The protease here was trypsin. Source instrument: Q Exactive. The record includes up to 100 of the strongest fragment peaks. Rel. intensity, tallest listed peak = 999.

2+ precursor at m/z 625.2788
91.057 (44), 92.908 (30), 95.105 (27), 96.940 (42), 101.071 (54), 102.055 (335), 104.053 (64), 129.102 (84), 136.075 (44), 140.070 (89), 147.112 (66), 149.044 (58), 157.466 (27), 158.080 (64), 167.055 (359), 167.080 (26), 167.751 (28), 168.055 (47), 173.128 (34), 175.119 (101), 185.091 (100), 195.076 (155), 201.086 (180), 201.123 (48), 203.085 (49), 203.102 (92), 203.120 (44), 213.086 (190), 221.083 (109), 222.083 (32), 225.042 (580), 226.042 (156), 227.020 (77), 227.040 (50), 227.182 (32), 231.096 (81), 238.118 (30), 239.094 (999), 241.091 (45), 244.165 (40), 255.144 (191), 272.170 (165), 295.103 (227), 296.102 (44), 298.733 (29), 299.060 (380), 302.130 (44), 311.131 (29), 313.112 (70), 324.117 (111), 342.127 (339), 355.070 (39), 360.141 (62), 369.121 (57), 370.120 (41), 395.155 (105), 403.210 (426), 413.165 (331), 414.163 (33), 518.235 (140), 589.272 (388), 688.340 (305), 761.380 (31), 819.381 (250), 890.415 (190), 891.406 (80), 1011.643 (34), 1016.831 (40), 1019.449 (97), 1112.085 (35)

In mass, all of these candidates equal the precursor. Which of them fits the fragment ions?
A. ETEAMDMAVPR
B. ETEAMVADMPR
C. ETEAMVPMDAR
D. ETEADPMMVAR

Select B (ETEAMVADMPR).

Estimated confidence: secure, 99%
Interpreted peaks: 175.119 = y1; 272.170 = y2; 403.210 = y3; 518.235 = y4; 589.272 = y5; 688.340 = y6; 819.381 = y7; 890.415 = y8; 1019.449 = y9; 231.096 = b2; 360.141 = b3; 255.144 = y2-NH3; 213.086 = b2-H2O; 342.127 = b3-H2O; 413.165 = b4-H2O; 102.055 = a1; 203.102 = a2; 201.086 = int(EA); 203.085 = int(AM); 302.130 = int(TEA); 104.053 = imm M